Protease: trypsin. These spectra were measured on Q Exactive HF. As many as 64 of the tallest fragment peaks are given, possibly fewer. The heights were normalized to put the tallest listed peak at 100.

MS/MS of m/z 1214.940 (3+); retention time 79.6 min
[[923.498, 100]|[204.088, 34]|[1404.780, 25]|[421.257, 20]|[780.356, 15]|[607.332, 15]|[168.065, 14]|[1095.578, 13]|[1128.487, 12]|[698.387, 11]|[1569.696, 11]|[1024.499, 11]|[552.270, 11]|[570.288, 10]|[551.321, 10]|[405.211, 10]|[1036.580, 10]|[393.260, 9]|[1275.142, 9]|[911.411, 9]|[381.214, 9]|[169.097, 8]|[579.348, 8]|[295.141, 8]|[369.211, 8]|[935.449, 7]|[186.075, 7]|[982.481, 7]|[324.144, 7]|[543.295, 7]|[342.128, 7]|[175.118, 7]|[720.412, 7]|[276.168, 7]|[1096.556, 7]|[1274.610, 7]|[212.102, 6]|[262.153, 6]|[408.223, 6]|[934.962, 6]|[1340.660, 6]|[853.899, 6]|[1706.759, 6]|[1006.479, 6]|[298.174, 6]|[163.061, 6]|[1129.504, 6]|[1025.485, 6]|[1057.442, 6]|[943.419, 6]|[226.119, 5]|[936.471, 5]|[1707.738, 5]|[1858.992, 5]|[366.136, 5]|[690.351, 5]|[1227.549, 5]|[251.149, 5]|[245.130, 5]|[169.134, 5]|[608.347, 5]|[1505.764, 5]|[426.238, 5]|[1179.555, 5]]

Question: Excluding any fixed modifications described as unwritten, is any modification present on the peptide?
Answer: Yes. Modification(s): oxidation on M7.

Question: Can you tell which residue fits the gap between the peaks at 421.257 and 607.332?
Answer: The step is 186.075; tryptophan (W) has residue mass 186.079 and matches it.

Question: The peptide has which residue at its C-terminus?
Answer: R = arginine.

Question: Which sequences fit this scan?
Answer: AVIHWIM(ox)DIPFVLSANLHGGDLVANYPYDETR (0.99)

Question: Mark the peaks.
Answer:
y1	175.118
y2	276.168
a4	393.260
y3	405.211
b4	421.257
b5	607.332
b6	720.412
y6	780.356
y15^2	853.899
y7	943.419
b8	982.481
y8	1057.442
b9	1095.578
y9	1128.487
y10	1227.549
y23^2	1274.610
y11	1340.660
y14	1569.696
y15	1706.759

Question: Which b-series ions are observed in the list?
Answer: b4, b5, b6, b8 and b9.

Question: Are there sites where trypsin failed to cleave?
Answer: No missed cleavages.